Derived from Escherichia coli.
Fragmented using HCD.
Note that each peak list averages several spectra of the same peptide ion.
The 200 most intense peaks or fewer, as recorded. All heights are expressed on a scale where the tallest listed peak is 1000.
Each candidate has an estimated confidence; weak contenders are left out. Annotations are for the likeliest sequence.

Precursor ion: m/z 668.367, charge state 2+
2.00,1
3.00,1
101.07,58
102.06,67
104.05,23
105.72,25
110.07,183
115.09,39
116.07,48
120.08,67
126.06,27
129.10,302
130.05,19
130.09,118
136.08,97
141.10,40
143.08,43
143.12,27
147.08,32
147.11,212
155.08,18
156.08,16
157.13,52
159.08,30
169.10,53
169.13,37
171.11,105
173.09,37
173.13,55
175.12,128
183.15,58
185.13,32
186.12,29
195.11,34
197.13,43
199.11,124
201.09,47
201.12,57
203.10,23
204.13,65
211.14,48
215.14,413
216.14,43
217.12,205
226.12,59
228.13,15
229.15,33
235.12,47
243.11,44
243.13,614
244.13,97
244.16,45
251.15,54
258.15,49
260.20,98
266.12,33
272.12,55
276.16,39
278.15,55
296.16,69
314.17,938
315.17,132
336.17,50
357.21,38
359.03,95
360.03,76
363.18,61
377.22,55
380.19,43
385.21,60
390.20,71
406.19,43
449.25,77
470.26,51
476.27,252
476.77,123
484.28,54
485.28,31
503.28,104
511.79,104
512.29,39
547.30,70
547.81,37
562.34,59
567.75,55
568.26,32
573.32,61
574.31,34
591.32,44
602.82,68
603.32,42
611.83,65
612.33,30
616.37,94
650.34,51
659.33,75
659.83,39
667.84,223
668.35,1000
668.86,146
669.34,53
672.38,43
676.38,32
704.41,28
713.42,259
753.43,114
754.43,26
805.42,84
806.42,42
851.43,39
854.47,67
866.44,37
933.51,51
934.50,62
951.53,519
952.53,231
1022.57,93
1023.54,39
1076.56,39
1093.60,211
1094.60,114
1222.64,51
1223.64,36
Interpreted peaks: 314.17 = b3+, 243.13 = b2+, 951.53 = y8+, 215.14 = a2+, 129.10 = y1-H2O+, 476.27 = y8++, 952.53 = y8+ iso1, 147.11 = y1+, 1093.60 = y10+, 110.07 = immonium H, 315.17 = b3+ iso1, 199.11 = int. PT, 476.77 = y8++ iso1, 130.09 = y1-NH3+, 753.43 = y6+, 1094.60 = y10+ iso1, 171.11 = int. PT-CO, 503.28 = y4+, 511.79 = y9++, 244.13 = b2+ iso1, 616.37 = y5+, 1022.57 = y9+, 449.25 = int. PTHL, 390.20 = y3+, 547.30 = y10++, 296.16 = b3-H2O+, 602.82 = y11-H2O++, 854.47 = y7+, 102.06 = immonium E, 611.83 = y11++, 934.50 = y8-NH3+, 385.21 = b4+, 562.34 = int. PTHLL, 272.12 = int. EAA, 377.22 = y6++, 251.15 = int. HL, 169.10 = int. AP, 933.51 = y8-H2O+, 1222.64 = y11+, 470.26 = int. LLNE, 336.17 = int. PTH, 258.15 = y2-H2O+, 201.09 = int. EA, 143.08 = int. AA, 216.14 = a2+ iso1, 603.32 = y11-H2O++ iso1, 141.10 = int. AP-CO, 512.29 = y9++ iso1, 276.16 = y2+, 115.09 = int. AA-CO, 357.21 = a4+, 547.81 = y10++ iso1, 173.09 = int. EA-CO, 1223.64 = y11+ iso1, 676.38 = int. PTHLLN, 485.28 = y4-H2O+, 612.33 = y11++ iso1, 754.43 = y6+ iso1, 228.13 = int. LN
Call: IEAAPTHLLNEK [confident, 99%]
Elemental formula: C59H98N16O19
Monoisotopic mass: 1334.7194 Da
Share of listed intensity explained: 61%
Source protein: Phosphate regulon sensor protein PhoR (phoR, P08400)
Residues: 266-277
Protein's organism: Escherichia coli
Order not fixed by the main ion series: none